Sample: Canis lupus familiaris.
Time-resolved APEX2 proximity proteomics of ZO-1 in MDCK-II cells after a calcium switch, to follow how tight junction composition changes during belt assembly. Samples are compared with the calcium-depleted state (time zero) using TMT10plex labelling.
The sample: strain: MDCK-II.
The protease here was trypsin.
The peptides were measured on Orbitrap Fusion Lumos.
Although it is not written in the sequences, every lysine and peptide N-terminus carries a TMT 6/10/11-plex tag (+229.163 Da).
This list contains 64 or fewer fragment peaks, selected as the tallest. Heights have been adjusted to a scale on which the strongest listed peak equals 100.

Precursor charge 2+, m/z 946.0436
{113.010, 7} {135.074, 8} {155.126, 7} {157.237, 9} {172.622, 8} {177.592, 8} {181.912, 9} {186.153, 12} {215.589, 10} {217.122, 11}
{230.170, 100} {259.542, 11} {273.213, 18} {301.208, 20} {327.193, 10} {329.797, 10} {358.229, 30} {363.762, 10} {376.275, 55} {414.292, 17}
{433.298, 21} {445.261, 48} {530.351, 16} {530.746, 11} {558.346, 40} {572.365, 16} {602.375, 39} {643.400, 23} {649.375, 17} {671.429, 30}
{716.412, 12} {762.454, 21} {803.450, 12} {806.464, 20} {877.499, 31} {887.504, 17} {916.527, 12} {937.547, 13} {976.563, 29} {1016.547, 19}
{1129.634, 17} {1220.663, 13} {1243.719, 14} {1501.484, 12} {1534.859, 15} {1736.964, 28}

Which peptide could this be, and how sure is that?
  QSIISEELISEGK [confident]

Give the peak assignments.
376.275,y1
433.298,y2
649.375,y4
762.454,y5
1220.663,y9
358.229,b1
445.261,b2
558.346,b3
671.429,b4
887.504,b6
1016.547,b7
1129.634,b8
530.351,a3
230.170,whole tag

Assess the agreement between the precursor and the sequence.
The error is +0.6 ppm, given a calculated m/z of 946.0431.